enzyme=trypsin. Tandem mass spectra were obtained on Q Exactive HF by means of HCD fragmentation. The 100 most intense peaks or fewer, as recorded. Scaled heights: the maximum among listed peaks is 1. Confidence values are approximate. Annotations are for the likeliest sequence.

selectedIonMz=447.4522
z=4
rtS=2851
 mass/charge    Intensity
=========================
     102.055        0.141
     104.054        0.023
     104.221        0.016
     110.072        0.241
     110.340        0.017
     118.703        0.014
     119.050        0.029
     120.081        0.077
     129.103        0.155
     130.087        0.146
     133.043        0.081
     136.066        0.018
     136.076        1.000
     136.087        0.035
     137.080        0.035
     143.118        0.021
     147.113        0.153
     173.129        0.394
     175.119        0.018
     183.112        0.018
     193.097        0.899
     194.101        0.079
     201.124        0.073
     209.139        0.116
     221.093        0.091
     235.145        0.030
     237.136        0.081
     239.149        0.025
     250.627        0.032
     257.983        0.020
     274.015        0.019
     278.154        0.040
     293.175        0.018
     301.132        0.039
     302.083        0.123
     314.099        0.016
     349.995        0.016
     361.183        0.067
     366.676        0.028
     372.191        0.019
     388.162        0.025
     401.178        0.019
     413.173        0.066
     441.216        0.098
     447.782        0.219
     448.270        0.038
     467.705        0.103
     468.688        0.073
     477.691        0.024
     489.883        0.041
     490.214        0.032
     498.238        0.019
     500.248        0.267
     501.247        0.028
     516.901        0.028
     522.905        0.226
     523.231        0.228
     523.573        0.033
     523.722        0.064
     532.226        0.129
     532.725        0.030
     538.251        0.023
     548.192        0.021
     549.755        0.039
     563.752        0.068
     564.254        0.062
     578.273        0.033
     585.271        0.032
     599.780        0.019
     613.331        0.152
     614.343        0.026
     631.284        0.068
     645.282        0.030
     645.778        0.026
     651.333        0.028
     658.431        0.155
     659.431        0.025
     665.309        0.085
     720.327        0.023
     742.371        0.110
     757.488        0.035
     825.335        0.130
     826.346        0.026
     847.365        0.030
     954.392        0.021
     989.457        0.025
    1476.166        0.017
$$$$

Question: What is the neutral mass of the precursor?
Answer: Using (m/z − 1.00728) × 4, the mass is 1785.780 Da.

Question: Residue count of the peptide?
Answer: Residues: 14.

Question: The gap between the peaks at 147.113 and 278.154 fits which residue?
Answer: Subtraction gives 131.041, which matches the residue mass of methionine (M) (131.040).

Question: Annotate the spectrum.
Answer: 147.11: y1, 278.15: y2, 441.22: y3, 578.27: y4, 665.31: y5, 825.34: y6, 413.17: y6²⁺, 954.39: y7, 477.69: y7²⁺, 489.88: y11³⁺, 522.91: y12³⁺, 221.09: b2, 720.33: b6, 129.10: y1-H2O, 130.09: y1-NH3, 468.69: y7-H2O²⁺, 193.10: a2, 301.13: internal HY, 388.16: internal SHY, 401.18: internal RED, 500.25: internal VRED, 548.19: internal C(cam)SHY, 102.06: imm. E, 104.05: imm. M, 110.07: imm. H, 133.04: imm. C(cam), 136.08: imm. Y, 137.08: imm. Y isotope, 194.10: a2 isotope, 490.21: y11³⁺ isotope, 501.25: internal VRED isotope, 826.35: y6 isotope

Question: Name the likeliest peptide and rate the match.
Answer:
1. GYVREDLEC(cam)SHYMK, probability 99%

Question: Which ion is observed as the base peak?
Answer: m/z 136.076 is identified as imm. Y, representing the immonium ion of tyrosine.

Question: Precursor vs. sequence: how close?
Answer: The theoretical m/z is 447.4526, which gives an error of -1.0 ppm.

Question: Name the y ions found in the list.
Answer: y1, y2, y3, y4, y5, y6, y7, y11 and y12.